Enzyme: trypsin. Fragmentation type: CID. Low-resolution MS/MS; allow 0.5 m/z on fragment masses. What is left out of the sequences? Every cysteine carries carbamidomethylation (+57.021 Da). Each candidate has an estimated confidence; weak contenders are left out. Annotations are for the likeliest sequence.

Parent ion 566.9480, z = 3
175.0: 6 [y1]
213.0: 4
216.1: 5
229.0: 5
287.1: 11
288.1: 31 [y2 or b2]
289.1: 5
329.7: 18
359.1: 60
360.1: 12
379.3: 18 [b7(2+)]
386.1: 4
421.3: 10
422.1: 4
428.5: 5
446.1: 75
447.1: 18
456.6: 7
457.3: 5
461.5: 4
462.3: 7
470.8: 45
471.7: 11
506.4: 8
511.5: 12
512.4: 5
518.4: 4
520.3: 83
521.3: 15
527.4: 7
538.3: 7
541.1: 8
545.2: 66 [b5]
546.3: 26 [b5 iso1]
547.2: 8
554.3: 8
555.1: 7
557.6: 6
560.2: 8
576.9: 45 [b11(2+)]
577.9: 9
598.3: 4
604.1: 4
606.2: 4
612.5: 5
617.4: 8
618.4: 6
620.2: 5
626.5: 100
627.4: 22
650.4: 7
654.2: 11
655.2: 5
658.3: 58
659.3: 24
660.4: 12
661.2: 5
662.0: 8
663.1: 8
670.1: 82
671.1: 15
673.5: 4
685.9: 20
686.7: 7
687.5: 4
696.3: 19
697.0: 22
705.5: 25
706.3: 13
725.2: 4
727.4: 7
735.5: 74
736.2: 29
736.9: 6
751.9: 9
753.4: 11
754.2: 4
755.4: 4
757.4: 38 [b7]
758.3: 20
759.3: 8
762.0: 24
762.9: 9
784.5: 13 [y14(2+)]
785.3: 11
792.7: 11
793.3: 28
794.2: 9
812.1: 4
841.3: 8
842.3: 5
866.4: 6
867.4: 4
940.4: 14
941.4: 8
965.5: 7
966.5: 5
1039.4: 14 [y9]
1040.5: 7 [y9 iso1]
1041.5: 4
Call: MRDAADPSPPNKMLR
Confidence: 90%
Modifications: none
Elemental formula: C70H119N23O22S2
Calculated monoisotopic mass: 1697.8341 Da
Precursor mass error: -7.0 ppm
Intensity explained: 16%
Backbone bonds with an ion: 6 of 14
Residues the ladder does not order: R2-A5, S8-N11, K12-L14